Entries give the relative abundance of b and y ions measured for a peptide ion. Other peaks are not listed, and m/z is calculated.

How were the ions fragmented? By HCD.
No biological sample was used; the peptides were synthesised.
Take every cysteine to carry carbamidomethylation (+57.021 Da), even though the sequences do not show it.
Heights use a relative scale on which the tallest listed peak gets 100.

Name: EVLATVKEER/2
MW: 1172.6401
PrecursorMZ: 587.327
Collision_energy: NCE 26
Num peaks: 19
175.119 9 y1
229.118 44 b2
304.162 39 y2
342.202 23 b3
381.211 6 y6^2
413.239 9 b4
416.730 28 y7^2
433.204 13 y3
473.272 100 y8^2
514.287 6 b5
522.806 17 y9^2
561.299 30 y4
613.356 4 b6
660.367 26 y5
761.415 59 y6
832.452 68 y7
870.493 19 b8
945.536 56 y8
999.536 6 b9

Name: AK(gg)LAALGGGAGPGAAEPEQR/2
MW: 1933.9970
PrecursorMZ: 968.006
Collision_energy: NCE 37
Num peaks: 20
175.119 17 y1
303.178 30 y2
314.182 15 b2
427.266 28 b3
498.303 13 b4
529.273 91 y4
569.341 15 b5
658.315 9 y5
729.353 14 y6
800.390 6 y7
954.464 28 y9
1011.485 38 y10
1082.522 14 y11
1139.544 14 y12
1196.565 31 y13
1253.587 100 y14
1366.671 55 y15
1437.708 43 y16
1508.745 36 y17
1621.829 17 y18

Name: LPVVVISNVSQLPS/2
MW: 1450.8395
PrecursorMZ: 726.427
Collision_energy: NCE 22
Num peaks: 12
203.103 100 y2
310.213 1 b3
316.187 10 y3
409.281 2 b4
508.349 4 b5
531.277 2 y5
621.433 6 b6
822.508 3 b8
921.577 10 b9
1008.609 3 b10
1136.667 23 b11
1249.751 44 b12

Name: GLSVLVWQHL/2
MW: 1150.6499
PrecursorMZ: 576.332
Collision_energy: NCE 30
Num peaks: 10
171.113 33 b2
258.145 67 b3
269.161 85 y2
357.213 18 b4
397.219 13 y3
583.299 69 y4
682.367 83 y5
795.451 100 y6
894.520 19 y7
981.552 31 y8

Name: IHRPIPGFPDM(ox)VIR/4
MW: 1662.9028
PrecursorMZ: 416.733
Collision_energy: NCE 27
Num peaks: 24
175.119 30 y1
194.139 2 y3^2
204.129 2 b3^2
251.150 13 b2
252.656 7 b4^2
267.657 7 y4^2
288.203 73 y2
309.198 28 b5^2
357.724 5 b6^2
373.697 28 y6^2
386.235 51 b7^2
387.271 80 y3
407.251 11 b3
426.553 2 b11^3
459.769 100 b8^2
504.304 10 b4
534.307 35 y4
565.809 44 b10^2
617.388 45 b5
639.327 7 b11^2
649.334 21 y5
746.387 8 y6
771.462 49 b7
918.531 22 b8

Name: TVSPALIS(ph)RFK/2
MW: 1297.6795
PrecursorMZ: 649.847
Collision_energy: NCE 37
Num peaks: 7
147.113 20 y1
201.123 100 b2
288.155 19 b3
294.181 6 y2
450.282 6 y3
506.273 6 y8^2
617.281 7 y4

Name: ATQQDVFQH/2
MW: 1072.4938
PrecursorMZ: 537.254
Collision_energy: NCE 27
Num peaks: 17
156.077 76 y1
173.092 35 b2
284.135 22 y2
301.151 8 b3
387.182 3 y6^2
429.209 9 b4
431.204 100 y3
451.212 43 y7^2
501.736 33 y8^2
530.272 38 y4
544.236 7 b5
643.305 8 b6
645.299 90 y5
773.358 86 y6
790.373 3 b7
901.416 39 y7
918.432 3 b8

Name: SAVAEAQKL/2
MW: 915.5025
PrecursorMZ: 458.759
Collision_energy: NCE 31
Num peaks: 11
132.102 13 y1
159.076 76 b2
258.145 32 b3
260.197 52 y2
379.724 11 y7^2
388.255 12 y3
459.293 42 y4
588.335 38 y5
659.372 100 y6
758.441 39 y7
829.478 5 y8

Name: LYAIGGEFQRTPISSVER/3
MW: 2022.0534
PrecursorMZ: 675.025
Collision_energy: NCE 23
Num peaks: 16
277.155 31 b2
348.192 30 b3
394.219 2 y7^2
461.276 5 b4
518.297 2 b5
577.294 2 y5
586.823 2 y10^2
618.822 3 b11^2
660.357 4 y11^2
724.878 2 y12^2
753.389 14 y13^2
781.900 83 y14^2
787.431 4 y7
838.442 35 y15^2
873.960 100 y16^2
955.492 9 y17^2

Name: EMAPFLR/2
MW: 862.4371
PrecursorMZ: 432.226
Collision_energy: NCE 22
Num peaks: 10
175.119 5 y1
261.090 10 b2
266.666 100 y4^2
288.203 7 y2
302.184 19 y5^2
332.127 3 b3
435.271 12 y3
532.324 75 y4
603.361 34 y5
734.402 2 y6

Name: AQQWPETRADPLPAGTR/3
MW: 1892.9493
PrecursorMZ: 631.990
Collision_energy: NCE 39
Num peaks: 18
175.119 27 y1
200.103 34 b2
251.143 4 y5^2
276.167 2 y2
328.162 13 b3
333.188 5 y3
404.225 3 y4
501.278 24 y5
514.241 3 b4
527.294 4 y10^2
577.817 17 y11^2
642.339 3 y12^2
690.865 41 y13^2
711.415 100 y7
783.905 21 y14^2
826.442 3 y8
847.934 10 y15^2
897.479 4 y9

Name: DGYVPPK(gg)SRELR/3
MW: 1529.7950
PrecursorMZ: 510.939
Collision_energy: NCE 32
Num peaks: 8
173.056 1 b2
175.119 2 y1
288.203 6 y2
336.119 15 b3
500.288 9 y7^2
548.815 100 y8^2
598.349 24 y9^2
679.881 3 y10^2

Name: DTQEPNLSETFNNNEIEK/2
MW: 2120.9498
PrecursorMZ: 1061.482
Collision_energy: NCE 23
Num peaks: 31
147.113 4 y1
217.082 2 b2
276.155 10 y2
345.140 9 b3
389.239 8 y3
474.183 47 b4
518.282 3 y4
571.236 1 b5
632.325 5 y5
685.279 4 b6
746.368 7 y6
798.363 26 b7
824.894 100 y14^2
860.411 16 y7
885.395 10 b8
889.416 16 y15^2
953.445 15 y16^2
1003.969 2 y17^2
1007.479 12 y8
1014.437 9 b9
1108.527 20 y9
1115.485 5 b10
1237.570 13 y10
1262.554 5 b11
1324.602 32 y11
1376.596 2 b12
1437.686 5 y12
1490.639 2 b13
1551.729 1 y13
1648.781 29 y14
1777.824 2 y15

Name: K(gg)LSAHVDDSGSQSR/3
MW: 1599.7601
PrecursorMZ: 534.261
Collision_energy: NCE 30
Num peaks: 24
175.119 2 y1
262.151 2 y2
311.151 1 y6^2
326.182 17 b5^2
356.229 4 b2
375.716 4 b6^2
390.210 3 y3
433.230 8 b7^2
443.261 1 b3
475.712 2 y9^2
477.242 6 y4
490.743 7 b8^2
514.298 4 b4
534.263 100 y5
544.242 18 y10^2
562.770 1 b10^2
579.760 6 y11^2
621.295 17 y6
623.276 56 y12^2
651.357 11 b5
679.818 21 y13^2
736.322 14 y7
851.349 28 y8
950.417 9 y9